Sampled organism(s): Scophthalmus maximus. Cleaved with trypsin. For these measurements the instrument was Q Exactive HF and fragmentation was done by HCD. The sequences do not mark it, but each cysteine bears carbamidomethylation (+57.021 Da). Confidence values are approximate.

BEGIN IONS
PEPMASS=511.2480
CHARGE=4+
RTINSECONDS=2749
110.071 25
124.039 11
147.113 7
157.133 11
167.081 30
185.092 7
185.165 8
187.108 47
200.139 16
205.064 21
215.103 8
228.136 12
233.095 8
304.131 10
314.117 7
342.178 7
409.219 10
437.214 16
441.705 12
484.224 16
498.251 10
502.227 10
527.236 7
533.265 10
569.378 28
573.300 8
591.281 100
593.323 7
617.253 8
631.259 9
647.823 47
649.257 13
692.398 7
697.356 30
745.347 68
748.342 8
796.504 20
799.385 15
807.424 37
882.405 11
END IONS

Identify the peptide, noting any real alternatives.
#1 EMALGM(ox)VIGELHPDDRDK (99%)

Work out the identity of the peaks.
110.071 (imm(H)), 147.113 (y1), 205.064 (int GM(ox)), 233.095 (a2), 304.131 (a3), 314.117 (b3-H2O), 437.214 (int GELH), 441.705 (y7++), 484.224 (b5-H2O), 498.251 (y8++), 502.227 (b5), 533.265 (y4), 591.281 (y10++), 631.259 (b6-H2O), 647.823 (y11++), 697.356 (y12++), 745.347 (y6), 748.342 (b7), 799.385 (y14++), 882.405 (y7)

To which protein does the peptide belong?
Cytochrome b5 (cyb5a, A0A8D3AEH7), residues 76 to 93; the same sequence is also encoded elsewhere (other genes: 1).